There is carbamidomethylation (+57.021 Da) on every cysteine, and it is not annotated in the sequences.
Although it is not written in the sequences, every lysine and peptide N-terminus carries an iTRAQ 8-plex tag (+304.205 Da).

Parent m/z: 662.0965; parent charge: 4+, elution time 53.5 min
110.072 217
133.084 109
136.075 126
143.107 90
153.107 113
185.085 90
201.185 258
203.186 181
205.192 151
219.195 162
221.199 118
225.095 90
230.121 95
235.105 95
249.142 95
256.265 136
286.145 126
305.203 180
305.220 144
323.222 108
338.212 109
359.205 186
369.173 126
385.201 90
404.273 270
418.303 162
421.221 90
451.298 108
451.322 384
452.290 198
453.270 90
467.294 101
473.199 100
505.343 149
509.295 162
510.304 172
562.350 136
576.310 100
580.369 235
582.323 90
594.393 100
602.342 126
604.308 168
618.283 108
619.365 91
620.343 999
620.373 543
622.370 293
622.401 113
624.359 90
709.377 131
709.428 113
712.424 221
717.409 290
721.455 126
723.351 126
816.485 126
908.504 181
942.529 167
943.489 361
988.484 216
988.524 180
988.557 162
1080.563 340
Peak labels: y1 451.322, y2 580.369, y5 943.489, y6 1080.563, y9²⁺ 723.351, b1 404.273, b3 620.343, b4 717.409, b5 816.485, b7 988.524, y2-H2O 562.350, b3-H2O 602.342, imm(H) 110.072
First choice: VTDPVGDIVSFMHSFEEK (prob. 0.99)
Precursor mass error: -3.7 ppm | Backbone bonds with an ion: 10 of 17 | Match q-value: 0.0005 | Protein: UBX domain-containing protein (FAF2, A0ABI7ZLQ4) | Taxon: Felis catus | Measured neutral mass: 2644.357 Da | Order taken from the database: T2-D3, G6-D7, I8-V9, S10-M12, S14-E16

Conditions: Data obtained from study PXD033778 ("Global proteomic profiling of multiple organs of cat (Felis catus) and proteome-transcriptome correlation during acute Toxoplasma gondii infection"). The specimen is from Felis catus. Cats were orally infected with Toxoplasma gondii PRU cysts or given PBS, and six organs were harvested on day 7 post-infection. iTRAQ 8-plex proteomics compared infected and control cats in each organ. Conditions of this sample: time: 7 days post-infection. Protease used: trypsin. MS used: TripleTOF 5600.